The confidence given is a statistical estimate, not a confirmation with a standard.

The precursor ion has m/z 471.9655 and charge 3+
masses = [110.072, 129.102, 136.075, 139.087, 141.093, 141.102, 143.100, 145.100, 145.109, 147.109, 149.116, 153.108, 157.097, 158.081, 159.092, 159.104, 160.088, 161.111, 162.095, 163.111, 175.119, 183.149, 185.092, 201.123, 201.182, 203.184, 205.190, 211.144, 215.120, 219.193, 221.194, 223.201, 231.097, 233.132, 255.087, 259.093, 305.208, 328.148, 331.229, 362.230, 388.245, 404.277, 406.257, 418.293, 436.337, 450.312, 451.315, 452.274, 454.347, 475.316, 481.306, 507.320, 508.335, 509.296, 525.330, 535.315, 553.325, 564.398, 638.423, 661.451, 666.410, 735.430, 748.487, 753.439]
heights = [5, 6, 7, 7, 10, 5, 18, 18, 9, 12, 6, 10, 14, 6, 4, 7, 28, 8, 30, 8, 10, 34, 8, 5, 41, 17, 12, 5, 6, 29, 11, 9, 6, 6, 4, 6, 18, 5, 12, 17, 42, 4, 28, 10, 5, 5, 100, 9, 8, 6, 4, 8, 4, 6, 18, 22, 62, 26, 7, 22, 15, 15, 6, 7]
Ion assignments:
451.32,y1
564.40,y2
661.45,y3
331.23,y3^2+
748.49,y4
406.26,b1
553.33,b2
666.41,b3
753.44,b4
535.32,b2-18
735.43,b4-18
525.33,a2
305.21,cleaved tag
Assignment: (+304.21)-TFISPIK(+304.21)
Certainty: 0.99
Modifications: an iTRAQ 8-plex tag on the N-terminus and an iTRAQ 8-plex tag on K7; Chemical formula: C53[13C]14H112N14[15N]2O16; Theoretical neutral mass: 1412.8853 Da; Cleavages seen: 6 of 6; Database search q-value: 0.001; Protein: Complement C3 (C3, P01024); Location: 1583-1589; Species: Homo sapiens; Order not fixed by the main ion series: none

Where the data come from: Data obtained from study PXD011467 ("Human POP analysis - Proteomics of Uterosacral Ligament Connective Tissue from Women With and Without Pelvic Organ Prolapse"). Material from Homo sapiens was analysed. Cleavage enzyme: trypsin. Acquired on Q Exactive.